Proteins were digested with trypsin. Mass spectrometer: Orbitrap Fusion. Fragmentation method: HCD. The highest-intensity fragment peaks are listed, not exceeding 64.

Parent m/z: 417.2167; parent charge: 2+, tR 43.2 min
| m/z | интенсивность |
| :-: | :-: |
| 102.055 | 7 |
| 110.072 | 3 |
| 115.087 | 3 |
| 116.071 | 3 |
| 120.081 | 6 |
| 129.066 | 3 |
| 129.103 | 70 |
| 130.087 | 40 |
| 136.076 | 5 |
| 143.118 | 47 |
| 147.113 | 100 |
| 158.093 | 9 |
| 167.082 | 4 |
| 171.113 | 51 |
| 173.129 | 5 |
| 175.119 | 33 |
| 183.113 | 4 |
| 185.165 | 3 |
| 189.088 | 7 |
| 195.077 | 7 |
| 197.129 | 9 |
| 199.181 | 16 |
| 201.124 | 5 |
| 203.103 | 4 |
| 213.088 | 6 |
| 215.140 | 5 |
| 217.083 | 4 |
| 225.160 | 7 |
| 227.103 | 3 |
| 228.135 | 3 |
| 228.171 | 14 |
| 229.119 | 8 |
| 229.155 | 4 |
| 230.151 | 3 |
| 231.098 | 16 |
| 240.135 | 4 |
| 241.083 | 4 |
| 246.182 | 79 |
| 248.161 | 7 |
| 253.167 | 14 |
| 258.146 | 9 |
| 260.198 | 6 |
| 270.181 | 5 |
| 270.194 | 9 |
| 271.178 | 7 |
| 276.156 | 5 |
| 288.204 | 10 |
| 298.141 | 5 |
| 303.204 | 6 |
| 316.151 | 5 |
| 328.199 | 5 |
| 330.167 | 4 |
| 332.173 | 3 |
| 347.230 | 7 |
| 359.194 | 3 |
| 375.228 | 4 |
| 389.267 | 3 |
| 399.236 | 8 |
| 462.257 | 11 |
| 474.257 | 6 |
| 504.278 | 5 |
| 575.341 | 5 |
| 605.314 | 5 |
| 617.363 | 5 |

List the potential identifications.
EELDSIK
Posterior probability: 98%

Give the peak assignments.
102.055 a1, 129.103 y1-H2O, 130.087 y1-NH3, 147.113 y1, 231.098 a2, 241.083 b2-H2O, 260.198 y2, 298.141 int. LDS-H2O, 316.151 int. LDS, 347.230 y3, 462.257 y4, 575.341 y5

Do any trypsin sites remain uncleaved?
None.